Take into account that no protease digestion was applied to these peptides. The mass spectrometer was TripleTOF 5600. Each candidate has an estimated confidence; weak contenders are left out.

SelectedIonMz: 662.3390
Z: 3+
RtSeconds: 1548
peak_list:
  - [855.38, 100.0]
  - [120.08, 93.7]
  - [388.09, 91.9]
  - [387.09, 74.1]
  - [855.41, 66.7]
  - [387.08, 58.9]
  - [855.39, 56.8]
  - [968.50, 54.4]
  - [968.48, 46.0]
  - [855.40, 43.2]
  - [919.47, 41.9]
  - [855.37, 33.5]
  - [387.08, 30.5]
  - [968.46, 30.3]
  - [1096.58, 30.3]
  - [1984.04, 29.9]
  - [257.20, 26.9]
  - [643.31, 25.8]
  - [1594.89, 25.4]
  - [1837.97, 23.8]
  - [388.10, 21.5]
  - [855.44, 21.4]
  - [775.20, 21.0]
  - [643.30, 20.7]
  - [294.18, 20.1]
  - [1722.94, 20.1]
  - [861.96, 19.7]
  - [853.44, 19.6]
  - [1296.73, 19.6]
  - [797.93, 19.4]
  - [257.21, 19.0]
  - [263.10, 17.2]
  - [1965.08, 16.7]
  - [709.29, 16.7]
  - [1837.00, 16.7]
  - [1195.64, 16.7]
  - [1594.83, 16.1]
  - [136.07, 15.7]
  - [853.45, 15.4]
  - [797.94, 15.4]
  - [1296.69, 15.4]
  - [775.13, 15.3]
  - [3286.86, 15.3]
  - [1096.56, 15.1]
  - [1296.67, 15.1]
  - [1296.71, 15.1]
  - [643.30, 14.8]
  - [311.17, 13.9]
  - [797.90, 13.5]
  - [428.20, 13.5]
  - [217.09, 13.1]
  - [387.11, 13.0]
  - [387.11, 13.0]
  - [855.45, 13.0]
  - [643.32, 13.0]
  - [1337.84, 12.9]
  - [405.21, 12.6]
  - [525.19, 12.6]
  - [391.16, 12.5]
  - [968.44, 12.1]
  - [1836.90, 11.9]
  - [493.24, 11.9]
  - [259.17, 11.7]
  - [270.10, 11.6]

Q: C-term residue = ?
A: Lysine, written K.

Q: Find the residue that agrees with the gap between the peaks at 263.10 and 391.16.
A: The observed gap, 128.06, agrees with the residue mass of glutamine (Q), 128.06.

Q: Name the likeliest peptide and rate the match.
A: FDQANLTVKLPDGYEFK
Probability: 0.99

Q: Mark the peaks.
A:
120.08: imm(F)
263.10: b2
294.18: y2
391.16: b3
405.21: y3-H2O
428.20: y7++
643.30: y5
709.29: int. PDGYEF
797.93: y14++
853.44: y15-NH3++
855.39: y7
861.96: y15++
919.47: y16++
968.48: y8
1096.56: y9
1195.64: y10
1296.69: y11
1594.83: y14
1722.94: y15
1837.97: y16

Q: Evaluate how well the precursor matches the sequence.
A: The calculated m/z comes out at 662.3387, for an error of +0.5 ppm.

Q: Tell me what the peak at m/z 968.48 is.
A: The peak at m/z 968.48 is assigned to y8, which represents the last 8 residues (LPDGYEFK), charge 1+.